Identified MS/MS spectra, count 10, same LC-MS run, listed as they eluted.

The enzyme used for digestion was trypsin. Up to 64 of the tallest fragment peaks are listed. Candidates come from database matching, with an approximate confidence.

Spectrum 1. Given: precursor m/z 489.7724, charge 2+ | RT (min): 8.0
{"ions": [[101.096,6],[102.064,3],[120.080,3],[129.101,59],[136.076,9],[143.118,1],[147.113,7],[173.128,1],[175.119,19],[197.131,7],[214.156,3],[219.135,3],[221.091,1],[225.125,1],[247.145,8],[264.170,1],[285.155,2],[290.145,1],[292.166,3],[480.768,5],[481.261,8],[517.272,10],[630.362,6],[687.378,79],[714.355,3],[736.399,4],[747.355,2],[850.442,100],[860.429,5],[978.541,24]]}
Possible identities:
  KYGLNIDR (0.99)
What each peak is:
| m/z | ion |
|---|---|
| 136.076 | Imm-Y |
| 175.119 | y1 |
| 221.091 | internal YG |
| 264.170 | a2 |
| 285.155 | internal GLN |
| 290.145 | y2 |
| 292.166 | b2 |
| 480.768 | precursor-H2O^2 |
| 481.261 | precursor-NH3^2 |
| 517.272 | y4 |
| 630.362 | y5 |
| 687.378 | y6 |
| 850.442 | y7 |
| 978.541 | precursor |

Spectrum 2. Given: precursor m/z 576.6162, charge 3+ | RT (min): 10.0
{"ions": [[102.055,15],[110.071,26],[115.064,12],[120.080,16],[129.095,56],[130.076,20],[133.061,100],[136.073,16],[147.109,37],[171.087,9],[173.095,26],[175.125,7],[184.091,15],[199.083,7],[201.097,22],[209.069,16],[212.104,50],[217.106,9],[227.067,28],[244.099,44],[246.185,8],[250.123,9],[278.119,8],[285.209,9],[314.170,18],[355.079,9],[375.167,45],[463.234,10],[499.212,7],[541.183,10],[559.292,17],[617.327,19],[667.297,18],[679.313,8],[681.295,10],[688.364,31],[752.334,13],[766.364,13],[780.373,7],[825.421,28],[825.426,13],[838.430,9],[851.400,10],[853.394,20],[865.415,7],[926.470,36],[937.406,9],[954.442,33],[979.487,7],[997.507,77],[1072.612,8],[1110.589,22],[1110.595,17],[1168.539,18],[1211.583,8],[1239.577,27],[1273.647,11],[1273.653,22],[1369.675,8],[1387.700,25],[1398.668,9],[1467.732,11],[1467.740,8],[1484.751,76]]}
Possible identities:
  DQPNYIATHAGENAVK (0.99)
What each peak is:
| m/z | ion |
|---|---|
| 102.055 | Imm-E |
| 110.071 | Imm-H |
| 227.067 | b2-NH3 |
| 375.167 | internal PNY |
| 463.234 | y13^3 |
| 559.292 | internal PNYIA |
| 617.327 | y6 |
| 688.364 | y7 |
| 825.421 | y8 |
| 926.470 | y9 |
| 979.487 | y10-H2O |
| 997.507 | y10 |
| 1110.589 | y11 |
| 1168.539 | b11 |
| 1273.653 | y12 |
| 1369.675 | y13-H2O |
| 1387.700 | y13 |
| 1467.732 | y14-NH3 |
| 1484.751 | y14 |

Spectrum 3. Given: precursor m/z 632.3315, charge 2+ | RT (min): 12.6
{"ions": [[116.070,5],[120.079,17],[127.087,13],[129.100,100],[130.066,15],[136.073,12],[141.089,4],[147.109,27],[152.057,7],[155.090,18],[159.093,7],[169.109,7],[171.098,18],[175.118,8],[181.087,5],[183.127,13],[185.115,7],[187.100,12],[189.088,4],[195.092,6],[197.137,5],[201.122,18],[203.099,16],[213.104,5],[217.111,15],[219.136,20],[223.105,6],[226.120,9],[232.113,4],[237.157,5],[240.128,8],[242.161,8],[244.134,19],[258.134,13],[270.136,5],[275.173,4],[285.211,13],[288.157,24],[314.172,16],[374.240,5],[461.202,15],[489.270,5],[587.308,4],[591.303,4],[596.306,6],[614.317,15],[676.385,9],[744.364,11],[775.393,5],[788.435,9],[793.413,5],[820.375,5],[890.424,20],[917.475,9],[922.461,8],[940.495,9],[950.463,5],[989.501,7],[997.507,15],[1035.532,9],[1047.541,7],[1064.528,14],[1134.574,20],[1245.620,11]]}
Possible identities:
  KAFEDAIDVQK (0.90)
What each peak is:
| m/z | ion |
|---|---|
| 120.079 | Imm-F |
| 275.173 | y2 |
| 374.240 | y3 |
| 489.270 | y4 |
| 775.393 | b7 |
| 890.424 | b8 |
| 917.475 | y8 |
| 989.501 | b9 |
| 1064.528 | y9 |

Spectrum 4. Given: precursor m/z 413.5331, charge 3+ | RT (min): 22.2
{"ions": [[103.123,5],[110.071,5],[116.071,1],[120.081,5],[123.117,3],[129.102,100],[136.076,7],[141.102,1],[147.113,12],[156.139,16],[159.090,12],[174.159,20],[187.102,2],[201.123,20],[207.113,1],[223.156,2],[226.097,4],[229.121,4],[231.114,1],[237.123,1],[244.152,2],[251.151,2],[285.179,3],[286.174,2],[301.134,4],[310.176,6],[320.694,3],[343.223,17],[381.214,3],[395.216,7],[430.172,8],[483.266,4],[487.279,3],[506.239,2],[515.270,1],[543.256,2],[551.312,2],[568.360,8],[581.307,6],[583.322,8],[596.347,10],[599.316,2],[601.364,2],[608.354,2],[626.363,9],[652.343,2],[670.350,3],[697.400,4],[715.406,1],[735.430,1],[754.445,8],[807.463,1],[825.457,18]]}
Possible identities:
  YHEIWEAYK (0.99)
What each peak is:
| m/z | ion |
|---|---|
| 110.071 | Imm-H |
| 129.102 | y1-H2O |
| 136.076 | Imm-Y |
| 147.113 | y1 |
| 159.090 | Imm-W |
| 310.176 | y2 |
| 381.214 | y3 |
| 430.172 | b3 |
| 543.256 | b4 |

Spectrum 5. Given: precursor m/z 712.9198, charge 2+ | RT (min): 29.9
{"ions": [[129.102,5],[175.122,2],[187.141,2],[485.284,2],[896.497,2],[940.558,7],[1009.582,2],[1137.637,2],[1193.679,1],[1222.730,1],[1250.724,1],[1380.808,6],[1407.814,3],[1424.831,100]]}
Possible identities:
  TLNRPSNLLQLR (0.90)
What each peak is:
| m/z | ion |
|---|---|
| 175.122 | y1 |
| 485.284 | b4 |
| 896.497 | b8 |
| 940.558 | y8 |
| 1009.582 | b9 |
| 1137.637 | b10 |
| 1193.679 | y10-NH3 |
| 1222.730 | a11 |
| 1250.724 | b11 |
| 1424.831 | precursor |

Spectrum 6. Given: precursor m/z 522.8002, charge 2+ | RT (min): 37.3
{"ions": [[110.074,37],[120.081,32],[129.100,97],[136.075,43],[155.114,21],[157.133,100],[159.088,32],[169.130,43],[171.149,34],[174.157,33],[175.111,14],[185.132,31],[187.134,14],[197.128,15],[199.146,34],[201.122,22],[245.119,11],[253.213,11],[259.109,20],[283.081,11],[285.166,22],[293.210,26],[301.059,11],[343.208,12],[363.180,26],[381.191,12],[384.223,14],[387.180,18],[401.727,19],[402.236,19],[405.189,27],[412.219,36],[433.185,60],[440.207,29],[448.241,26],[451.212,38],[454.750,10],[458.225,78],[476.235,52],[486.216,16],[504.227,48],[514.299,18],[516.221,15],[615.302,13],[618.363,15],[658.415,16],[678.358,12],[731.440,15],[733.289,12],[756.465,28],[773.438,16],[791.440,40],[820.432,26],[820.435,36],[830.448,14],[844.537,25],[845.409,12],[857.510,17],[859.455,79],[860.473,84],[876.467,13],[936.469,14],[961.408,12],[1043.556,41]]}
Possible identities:
  ALSDALEVVK (0.90)
What each peak is:
| m/z | ion |
|---|---|
| 157.133 | a2 |
| 387.180 | b4 |
| 440.207 | b5-H2O |
| 458.225 | b5 |
| 658.415 | y6 |
| 773.438 | y7 |
| 860.473 | y8 |

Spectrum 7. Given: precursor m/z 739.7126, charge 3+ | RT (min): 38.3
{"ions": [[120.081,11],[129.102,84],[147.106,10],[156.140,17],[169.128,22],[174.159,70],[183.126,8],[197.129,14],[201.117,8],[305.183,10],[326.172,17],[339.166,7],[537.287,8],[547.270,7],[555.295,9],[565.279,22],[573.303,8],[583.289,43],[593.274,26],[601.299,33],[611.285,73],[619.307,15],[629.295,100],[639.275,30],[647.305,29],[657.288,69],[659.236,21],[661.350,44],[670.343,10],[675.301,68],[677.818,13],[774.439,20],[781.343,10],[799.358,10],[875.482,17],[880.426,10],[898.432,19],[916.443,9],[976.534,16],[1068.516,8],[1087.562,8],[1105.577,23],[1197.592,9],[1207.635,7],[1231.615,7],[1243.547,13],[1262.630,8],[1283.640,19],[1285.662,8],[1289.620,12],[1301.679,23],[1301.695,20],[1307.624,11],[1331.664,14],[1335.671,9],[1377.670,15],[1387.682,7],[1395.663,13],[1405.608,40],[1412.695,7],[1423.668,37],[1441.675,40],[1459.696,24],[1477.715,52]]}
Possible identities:
  EVQQSGSTVPVETTIGEAVASK (0.90)
What each peak is:
| m/z | ion |
|---|---|
| 129.102 | y1-H2O |
| 305.183 | y3 |
| 326.172 | internal PVE |
| 339.166 | b3-H2O |
| 601.299 | a6 |
| 611.285 | b6-H2O |
| 629.295 | b6 |
| 661.350 | y7 |
| 774.439 | y8 |
| 799.358 | b8-H2O |
| 875.482 | y9 |
| 898.432 | b9-H2O |
| 916.443 | b9 |
| 976.534 | y10 |
| 1087.562 | y11-H2O |
| 1105.577 | y11 |
| 1301.695 | y13 |

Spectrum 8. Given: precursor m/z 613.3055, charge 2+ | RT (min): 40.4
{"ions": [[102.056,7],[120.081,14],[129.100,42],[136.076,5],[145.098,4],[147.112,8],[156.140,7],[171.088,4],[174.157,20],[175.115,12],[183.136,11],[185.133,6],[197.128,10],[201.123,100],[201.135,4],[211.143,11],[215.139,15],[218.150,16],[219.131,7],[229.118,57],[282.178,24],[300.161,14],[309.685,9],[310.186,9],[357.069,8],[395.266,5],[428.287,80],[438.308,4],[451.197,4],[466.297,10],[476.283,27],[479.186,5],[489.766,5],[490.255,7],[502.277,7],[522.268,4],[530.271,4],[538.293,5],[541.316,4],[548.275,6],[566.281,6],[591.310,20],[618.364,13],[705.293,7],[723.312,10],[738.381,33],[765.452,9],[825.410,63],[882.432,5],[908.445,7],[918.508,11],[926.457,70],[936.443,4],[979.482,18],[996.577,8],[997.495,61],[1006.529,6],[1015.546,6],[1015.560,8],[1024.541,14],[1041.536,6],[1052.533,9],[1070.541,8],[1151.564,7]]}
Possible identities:
  DLATSFDSTIR (0.99)
What each peak is:
| m/z | ion |
|---|---|
| 120.081 | Imm-F |
| 197.128 | internal TI-H2O |
| 201.123 | a2 |
| 215.139 | internal TI |
| 229.118 | b2 |
| 476.283 | y4 |
| 591.310 | y5 |
| 738.381 | y6 |
| 825.410 | y7 |
| 908.445 | y8-H2O |
| 926.457 | y8 |
| 979.482 | y9-H2O |
| 997.495 | y9 |

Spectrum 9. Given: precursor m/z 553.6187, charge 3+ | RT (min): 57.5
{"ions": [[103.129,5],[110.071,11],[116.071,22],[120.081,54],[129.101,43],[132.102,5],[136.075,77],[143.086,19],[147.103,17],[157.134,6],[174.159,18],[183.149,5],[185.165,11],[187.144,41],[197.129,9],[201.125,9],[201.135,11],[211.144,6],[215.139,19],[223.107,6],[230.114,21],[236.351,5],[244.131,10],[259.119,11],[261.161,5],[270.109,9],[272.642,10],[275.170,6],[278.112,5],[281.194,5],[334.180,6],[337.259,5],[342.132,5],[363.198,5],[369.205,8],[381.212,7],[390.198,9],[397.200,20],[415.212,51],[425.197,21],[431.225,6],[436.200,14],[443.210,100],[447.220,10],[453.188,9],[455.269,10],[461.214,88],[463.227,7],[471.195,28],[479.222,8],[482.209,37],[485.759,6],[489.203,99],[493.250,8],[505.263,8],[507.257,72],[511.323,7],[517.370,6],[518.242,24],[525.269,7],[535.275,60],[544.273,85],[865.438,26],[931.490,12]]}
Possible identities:
  TLLYGGLFSYPGDQK (0.90)
What each peak is:
| m/z | ion |
|---|---|
| 120.081 | Imm-F |
| 129.101 | y1-H2O |
| 136.075 | Imm-Y |
| 187.144 | a2 |
| 197.129 | b2-H2O |
| 215.139 | b2 |
| 270.109 | internal PGD |
| 272.642 | y5^2 |
| 275.170 | y2 |
| 278.112 | internal YGG |
| 390.198 | y3 |
| 447.220 | y4 |
| 544.273 | y5 |

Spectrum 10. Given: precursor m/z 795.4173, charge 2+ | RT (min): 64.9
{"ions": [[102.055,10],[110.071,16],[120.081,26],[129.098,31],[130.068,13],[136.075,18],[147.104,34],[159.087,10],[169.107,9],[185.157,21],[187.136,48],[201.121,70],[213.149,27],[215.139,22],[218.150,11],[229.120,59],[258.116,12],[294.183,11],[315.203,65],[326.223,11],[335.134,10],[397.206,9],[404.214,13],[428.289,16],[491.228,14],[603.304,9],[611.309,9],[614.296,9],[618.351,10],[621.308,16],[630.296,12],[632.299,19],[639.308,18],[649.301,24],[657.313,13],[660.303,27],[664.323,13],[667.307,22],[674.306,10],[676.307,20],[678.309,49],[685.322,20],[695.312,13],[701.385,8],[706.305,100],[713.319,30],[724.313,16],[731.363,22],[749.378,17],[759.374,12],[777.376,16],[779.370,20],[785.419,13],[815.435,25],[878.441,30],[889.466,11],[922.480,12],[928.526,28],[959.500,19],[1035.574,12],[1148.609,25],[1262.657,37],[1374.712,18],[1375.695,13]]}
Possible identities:
  DLVNGYINSWLPAK (0.99)
What each peak is:
| m/z | ion |
|---|---|
| 136.075 | Imm-Y |
| 201.121 | a2 |
| 218.150 | y2 |
| 229.120 | b2 |
| 315.203 | y3 |
| 335.134 | internal NGY |
| 428.289 | y4 |
| 815.435 | y7 |
| 928.526 | y8 |
| 1148.609 | y10 |
| 1262.657 | y11 |